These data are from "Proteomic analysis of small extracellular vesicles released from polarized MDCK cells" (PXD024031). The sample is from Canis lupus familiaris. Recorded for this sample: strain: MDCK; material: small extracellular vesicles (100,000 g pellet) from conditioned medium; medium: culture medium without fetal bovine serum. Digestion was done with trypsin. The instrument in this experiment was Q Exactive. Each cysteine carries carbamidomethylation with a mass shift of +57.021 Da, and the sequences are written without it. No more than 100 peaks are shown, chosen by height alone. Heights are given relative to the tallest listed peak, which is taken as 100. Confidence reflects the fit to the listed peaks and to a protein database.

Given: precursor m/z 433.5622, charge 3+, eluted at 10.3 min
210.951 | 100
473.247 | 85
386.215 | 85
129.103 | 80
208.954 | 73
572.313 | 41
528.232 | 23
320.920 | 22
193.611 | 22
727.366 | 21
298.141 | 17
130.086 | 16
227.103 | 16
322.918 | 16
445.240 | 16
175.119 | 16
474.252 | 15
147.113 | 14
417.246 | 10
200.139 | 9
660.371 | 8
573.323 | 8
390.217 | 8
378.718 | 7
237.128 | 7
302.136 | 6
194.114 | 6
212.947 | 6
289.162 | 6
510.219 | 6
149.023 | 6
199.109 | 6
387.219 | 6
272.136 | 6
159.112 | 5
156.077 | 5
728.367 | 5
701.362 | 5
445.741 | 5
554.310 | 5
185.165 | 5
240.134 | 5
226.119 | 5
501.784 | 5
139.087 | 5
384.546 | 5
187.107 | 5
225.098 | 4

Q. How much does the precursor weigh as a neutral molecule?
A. That works out to 1297.665 Da: (m/z − 1.00728) × 3.

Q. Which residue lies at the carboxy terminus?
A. R, that is, arginine.

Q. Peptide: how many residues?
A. 12 residues in total.

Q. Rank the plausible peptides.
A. AKPEATEVSPNR
How sure: confident, 99%

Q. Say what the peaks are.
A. 473.25 [y4+], 386.22 [y3+], 572.31 [y5+], 528.23 [internal-PEATE], 193.61 [y3++], 727.37 [b7+], 298.14 [internal-PEA], 175.12 [y1+], 474.25 [y4+ isotope], 200.14 [b2+], 237.13 [y4++], 302.14 [internal-EAT], 194.11 [y3++ isotope], 289.16 [y2+], 387.22 [y3+ isotope], 272.14 [y2-NH3+], 728.37 [b7+ isotope], 701.36 [y6+], 554.31 [y5-H2O+], 240.13 [b5-H2O++]

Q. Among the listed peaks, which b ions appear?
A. b2 and b7.